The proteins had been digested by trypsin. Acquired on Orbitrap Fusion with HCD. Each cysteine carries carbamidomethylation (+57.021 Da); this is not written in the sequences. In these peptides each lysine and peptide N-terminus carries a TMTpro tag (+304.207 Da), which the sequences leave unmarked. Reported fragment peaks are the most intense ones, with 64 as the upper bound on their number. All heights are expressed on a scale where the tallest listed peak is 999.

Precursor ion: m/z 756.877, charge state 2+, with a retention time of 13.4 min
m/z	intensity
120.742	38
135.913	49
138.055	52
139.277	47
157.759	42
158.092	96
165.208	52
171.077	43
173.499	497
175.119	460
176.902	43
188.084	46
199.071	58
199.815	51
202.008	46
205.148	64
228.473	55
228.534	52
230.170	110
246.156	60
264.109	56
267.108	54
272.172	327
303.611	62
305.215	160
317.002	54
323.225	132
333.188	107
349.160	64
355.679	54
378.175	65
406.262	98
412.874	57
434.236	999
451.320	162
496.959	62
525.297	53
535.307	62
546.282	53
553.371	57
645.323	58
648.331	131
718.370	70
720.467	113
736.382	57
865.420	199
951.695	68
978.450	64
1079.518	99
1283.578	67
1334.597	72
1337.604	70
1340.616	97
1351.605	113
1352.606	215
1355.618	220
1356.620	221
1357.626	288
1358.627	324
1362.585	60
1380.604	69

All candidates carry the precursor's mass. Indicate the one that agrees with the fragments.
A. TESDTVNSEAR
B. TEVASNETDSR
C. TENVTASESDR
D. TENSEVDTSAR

Selected: D, TENSEVDTSAR. A count of matched b and y ions gives 5 for A, 4 for B, 4 for C and 11 for D.

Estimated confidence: near certain
Fragment annotation: y1-NH3 (158.092); y1 (175.119); y2 (246.156); intact tag (305.215); y3 (333.188); b1 (406.262); y4 (434.236); b2 (535.307); y6 (648.331); b4-H2O (718.370); b4 (736.382); b5 (865.420); y9 (978.450); b7 (1079.518)